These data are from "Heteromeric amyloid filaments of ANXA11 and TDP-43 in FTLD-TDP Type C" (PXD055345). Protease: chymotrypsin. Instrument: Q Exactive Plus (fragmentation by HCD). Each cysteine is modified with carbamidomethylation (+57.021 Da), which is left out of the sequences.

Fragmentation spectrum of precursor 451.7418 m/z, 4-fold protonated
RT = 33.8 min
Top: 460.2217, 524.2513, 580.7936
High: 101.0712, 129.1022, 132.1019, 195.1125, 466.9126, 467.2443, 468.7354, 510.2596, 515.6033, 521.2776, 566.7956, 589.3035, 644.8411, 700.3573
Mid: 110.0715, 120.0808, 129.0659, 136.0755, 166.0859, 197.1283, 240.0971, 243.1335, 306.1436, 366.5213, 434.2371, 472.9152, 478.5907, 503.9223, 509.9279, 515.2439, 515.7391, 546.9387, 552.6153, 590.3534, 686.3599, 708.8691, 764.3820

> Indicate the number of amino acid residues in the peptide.
Residues: 14.

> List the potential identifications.
ARQRYEDQLKQQQL, probability 0.99

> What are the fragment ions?
132.10 = y1 | 460.22 = b7^2+ | 524.25 = b8^2+ | 580.79 = b9^2+ | 644.84 = b10^2+ | 708.87 = b11^2+ | 472.92 = b11^3+ | 515.60 = b12^3+ | 243.13 = y2-17 | 515.24 = b8-18^2+ | 515.74 = b8-17^2+ | 700.36 = b11-17^2+ | 764.38 = b12-17^2+ | 101.07 = imm Q | 136.08 = imm Y